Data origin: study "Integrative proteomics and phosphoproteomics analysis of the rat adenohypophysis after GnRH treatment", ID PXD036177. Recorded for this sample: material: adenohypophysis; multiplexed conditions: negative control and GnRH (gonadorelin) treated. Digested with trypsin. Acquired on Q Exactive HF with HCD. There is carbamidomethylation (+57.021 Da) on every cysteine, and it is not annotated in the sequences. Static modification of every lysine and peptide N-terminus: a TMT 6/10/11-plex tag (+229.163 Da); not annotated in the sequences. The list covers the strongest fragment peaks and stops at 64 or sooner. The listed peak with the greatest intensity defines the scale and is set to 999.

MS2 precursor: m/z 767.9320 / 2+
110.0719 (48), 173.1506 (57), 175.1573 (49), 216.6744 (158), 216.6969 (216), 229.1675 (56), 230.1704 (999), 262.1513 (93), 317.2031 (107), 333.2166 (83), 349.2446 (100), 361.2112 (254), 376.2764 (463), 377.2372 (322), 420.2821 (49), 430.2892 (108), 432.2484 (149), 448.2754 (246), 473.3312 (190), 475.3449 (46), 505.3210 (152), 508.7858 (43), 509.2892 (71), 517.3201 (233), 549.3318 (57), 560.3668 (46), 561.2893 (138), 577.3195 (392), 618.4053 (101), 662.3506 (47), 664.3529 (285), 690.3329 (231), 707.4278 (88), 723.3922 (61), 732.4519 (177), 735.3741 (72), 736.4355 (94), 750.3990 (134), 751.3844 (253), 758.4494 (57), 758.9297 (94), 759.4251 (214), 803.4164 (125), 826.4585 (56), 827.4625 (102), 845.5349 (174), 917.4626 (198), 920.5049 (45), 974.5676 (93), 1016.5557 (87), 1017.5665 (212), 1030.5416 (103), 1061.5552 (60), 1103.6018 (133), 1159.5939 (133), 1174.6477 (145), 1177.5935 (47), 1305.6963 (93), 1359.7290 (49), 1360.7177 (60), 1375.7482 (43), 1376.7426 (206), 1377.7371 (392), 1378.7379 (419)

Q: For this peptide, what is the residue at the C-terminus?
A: Lysine, i.e. K.

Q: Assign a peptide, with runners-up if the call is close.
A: {"MAEELNLEK": "confident, 99%"}

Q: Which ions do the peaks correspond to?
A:
  376.28 y(1)
  505.32 y(2)
  618.41 y(3)
  732.45 y(4)
  845.53 y(5)
  974.57 y(6)
  1103.60 y(7)
  1174.65 y(8)
  361.21 b(1)
  432.25 b(2)
  561.29 b(3)
  690.33 b(4)
  803.42 b(5)
  917.46 b(6)
  1030.54 b(7)
  1159.59 b(8)
  333.22 a(1)
  758.93 prec-18^2
  759.43 prec-17^2
  230.17 intact tag

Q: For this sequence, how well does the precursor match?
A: Error in ppm: +1.1 (calculated m/z 767.9312).

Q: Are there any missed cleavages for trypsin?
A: The peptide contains none.